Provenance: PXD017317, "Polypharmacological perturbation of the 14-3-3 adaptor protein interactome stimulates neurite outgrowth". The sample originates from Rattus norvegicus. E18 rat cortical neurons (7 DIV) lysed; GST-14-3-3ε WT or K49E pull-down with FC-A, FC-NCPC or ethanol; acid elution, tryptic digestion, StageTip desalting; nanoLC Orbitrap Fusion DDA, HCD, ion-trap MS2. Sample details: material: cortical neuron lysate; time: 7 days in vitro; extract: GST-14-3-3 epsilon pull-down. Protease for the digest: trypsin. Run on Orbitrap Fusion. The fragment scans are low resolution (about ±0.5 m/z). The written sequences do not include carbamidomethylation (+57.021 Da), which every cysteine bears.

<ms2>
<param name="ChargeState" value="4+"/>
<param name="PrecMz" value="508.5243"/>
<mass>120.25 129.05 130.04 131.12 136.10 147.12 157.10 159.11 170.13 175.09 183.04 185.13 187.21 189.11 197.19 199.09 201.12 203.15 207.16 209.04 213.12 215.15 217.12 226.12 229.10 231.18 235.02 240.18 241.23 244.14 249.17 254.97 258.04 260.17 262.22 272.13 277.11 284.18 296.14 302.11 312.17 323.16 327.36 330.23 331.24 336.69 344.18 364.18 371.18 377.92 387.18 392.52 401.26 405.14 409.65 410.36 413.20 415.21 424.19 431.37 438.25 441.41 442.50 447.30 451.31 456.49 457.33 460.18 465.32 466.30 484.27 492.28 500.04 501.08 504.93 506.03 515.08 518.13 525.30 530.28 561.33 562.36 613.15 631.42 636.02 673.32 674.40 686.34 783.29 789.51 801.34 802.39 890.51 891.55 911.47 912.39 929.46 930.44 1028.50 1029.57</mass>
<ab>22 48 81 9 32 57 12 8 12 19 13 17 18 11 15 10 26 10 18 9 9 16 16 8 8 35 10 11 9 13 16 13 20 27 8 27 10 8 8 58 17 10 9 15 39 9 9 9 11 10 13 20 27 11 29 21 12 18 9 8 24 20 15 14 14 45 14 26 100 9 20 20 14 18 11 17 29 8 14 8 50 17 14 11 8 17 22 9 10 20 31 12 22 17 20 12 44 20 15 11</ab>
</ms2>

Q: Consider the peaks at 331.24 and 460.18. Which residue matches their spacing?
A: Gap 128.94: glutamate (E), residue mass 129.04.

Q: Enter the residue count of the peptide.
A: The peptide is 18 residues long.

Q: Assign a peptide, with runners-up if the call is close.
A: KTAHSFEQVLTDITEAIK
Confidence: 99%

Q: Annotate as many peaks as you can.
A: y1-H2O+ at 129.05; y1-NH3+ at 130.04; y1+ at 147.12; b2-NH3+ at 213.12; y2+ at 260.17; b3-NH3+ at 284.18; y3+ at 331.24; b6++ at 336.69; b7++ at 401.26; b4+ at 438.25; y4+ at 460.18; b8++ at 465.32; b5+ at 525.30; y5+ at 561.33; y5+ M+1 at 562.36; y6+ at 674.40; y7+ at 789.51; b7+ at 801.34; b7+ M+1 at 802.39; y8+ at 890.51; b8-H2O+ at 911.47; b8+ at 929.46; b8+ M+1 at 930.44; b9+ at 1028.50; b9+ M+1 at 1029.57

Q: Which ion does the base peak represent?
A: The peak at m/z 465.32 comes from b8++, that is, the first 8 residues (KTAHSFEQ), charge 2+.

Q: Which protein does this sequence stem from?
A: Neuronal migration protein doublecortin (Dcx, Q9ESI7), residues 202 to 219; it is shared, with other genes numbering 1.

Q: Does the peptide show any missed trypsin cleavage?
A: 1, located after K1.

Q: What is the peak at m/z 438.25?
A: The ion b4+ accounts for m/z 438.25: the first 4 residues (KTAH), charge 1+.